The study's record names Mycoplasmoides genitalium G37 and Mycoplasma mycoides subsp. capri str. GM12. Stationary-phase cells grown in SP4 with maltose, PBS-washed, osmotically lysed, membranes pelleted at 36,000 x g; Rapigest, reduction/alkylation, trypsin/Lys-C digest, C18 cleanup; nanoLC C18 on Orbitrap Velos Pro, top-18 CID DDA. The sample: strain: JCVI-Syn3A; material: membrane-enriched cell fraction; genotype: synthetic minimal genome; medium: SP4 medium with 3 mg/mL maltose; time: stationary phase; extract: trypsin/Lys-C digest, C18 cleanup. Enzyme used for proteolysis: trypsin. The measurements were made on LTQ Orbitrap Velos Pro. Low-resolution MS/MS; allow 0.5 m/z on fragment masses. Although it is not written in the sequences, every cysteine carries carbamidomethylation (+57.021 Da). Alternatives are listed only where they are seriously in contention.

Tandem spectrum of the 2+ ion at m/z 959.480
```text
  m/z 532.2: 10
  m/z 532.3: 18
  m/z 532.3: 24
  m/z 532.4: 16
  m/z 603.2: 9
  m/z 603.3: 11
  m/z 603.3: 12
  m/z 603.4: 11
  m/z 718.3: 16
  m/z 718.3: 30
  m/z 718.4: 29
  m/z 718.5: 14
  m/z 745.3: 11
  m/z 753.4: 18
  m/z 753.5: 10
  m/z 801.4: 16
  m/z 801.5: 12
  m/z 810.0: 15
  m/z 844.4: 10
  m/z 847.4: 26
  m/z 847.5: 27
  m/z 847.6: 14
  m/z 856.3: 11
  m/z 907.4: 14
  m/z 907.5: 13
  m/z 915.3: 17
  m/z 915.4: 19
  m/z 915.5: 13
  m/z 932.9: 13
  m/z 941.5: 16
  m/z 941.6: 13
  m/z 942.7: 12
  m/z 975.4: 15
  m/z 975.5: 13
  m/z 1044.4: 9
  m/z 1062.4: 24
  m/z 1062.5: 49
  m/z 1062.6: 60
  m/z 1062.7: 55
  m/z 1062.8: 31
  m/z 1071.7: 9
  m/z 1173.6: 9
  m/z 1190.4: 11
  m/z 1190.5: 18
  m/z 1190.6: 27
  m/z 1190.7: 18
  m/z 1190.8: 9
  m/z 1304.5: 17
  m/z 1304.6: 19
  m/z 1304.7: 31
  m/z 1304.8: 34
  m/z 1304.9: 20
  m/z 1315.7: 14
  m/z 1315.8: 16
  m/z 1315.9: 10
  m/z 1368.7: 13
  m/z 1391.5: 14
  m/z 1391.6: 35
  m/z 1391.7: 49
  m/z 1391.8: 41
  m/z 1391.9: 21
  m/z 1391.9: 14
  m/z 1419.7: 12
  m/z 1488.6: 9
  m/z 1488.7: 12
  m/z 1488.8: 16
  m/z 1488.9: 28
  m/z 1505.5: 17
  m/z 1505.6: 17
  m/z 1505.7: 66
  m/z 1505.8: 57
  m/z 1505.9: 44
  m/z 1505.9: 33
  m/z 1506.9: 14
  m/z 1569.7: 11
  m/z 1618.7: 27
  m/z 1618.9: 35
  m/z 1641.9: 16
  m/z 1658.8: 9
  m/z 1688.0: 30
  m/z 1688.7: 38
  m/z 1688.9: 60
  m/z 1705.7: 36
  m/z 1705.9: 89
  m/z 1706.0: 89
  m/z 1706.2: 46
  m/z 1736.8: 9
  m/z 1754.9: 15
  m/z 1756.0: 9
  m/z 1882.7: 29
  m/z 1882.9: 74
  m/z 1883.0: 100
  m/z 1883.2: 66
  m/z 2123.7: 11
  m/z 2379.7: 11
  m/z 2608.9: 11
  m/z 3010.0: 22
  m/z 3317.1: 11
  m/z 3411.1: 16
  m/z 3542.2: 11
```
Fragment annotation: 532.3 y5, 603.3 y6, 718.3 y7, 753.4 y14++, 810.0 y15++, 847.5 y8, 856.3 b8, 915.5 a9, 975.4 y9, 1062.6 y10, 1071.7 b10, 1173.6 y11-NH3, 1190.6 y11, 1304.8 y12, 1315.8 b12, 1368.7 b13-H2O, 1391.7 y13, 1488.8 y14-NH3, 1505.7 y14, 1569.7 b15-H2O, 1618.9 y15, 1641.9 b16-NH3, 1658.8 b16, 1688.9 y16-NH3, 1706.0 y16, 1754.9 b17-NH3, 1756.0 b17-NH3 M+1
Best match: VISINSNQSQEDASNALK (prob. 99%)
Modifications: none; Elemental formula: C78H132N24O32; Intensity explained: 29%; Backbone bonds with an ion: 13 of 17; Precursor neutral mass: 1916.945 Da